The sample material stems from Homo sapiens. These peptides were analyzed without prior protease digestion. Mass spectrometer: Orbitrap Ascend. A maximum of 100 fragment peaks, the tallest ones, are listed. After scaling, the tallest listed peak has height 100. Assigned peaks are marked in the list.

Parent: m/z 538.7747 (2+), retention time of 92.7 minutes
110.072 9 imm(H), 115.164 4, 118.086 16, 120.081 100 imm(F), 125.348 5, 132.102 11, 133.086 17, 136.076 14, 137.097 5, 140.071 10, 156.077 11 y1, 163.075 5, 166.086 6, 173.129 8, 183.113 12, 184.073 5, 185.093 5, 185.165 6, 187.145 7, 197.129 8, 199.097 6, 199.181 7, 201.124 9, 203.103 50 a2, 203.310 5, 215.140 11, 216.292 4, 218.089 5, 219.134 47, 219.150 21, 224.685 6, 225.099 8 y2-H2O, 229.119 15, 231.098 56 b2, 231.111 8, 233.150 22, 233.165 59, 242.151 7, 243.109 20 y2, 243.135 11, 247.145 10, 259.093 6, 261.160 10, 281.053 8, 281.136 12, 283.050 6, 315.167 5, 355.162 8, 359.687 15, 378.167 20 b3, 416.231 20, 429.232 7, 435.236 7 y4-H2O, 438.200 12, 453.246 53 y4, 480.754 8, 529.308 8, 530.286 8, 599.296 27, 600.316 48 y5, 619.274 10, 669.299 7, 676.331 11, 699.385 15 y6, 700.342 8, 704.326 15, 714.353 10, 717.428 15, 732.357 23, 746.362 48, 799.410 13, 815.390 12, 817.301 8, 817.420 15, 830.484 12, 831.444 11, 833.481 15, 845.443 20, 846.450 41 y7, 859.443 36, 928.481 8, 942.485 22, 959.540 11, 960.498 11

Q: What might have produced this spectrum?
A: TEFVFPLSH
Match confidence: 99%

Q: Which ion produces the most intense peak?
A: The signal at m/z 120.081 corresponds to imm(F), namely the immonium ion of phenylalanine.

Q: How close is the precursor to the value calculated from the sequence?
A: Theory gives m/z 538.7742; the error is then +0.9 ppm.